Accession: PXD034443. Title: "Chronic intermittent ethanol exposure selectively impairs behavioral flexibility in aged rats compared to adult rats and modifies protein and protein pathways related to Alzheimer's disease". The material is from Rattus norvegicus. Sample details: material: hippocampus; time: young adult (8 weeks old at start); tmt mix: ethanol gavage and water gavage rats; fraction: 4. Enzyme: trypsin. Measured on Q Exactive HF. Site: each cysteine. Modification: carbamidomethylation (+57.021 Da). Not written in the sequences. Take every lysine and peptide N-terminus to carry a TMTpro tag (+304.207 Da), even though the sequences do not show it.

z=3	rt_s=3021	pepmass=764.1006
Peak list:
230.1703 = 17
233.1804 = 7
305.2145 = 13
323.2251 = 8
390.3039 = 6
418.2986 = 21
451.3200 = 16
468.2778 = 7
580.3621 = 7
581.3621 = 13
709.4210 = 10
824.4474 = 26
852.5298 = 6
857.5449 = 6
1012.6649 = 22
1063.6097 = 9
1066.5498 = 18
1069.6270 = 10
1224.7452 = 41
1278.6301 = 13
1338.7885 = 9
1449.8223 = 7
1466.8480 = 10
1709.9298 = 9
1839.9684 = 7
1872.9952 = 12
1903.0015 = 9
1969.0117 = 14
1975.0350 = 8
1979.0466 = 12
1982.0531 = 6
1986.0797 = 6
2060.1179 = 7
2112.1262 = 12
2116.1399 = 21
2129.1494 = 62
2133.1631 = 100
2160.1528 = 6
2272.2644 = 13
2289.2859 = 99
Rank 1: LYQDQNPDKEK, almost certain, 99%
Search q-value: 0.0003
Neutral mass: 2289.280 Da
Residues whose order the peaks leave open: P7-D8
Peak assignments:
y5: 1224.7452
b4: 824.4474
y3: 1012.6649
b1: 418.2986
b6: 1066.5498
y1: 451.3200
b2: 581.3621
b8: 1278.6301
cleaved tag: 305.2145
y10: 1872.9952
b3: 709.4210
y7: 1466.8480
y9: 1709.9298
y6: 1338.7885
b10: 1839.9684
y7-17: 1449.8223
y2: 580.3621
a1: 390.3039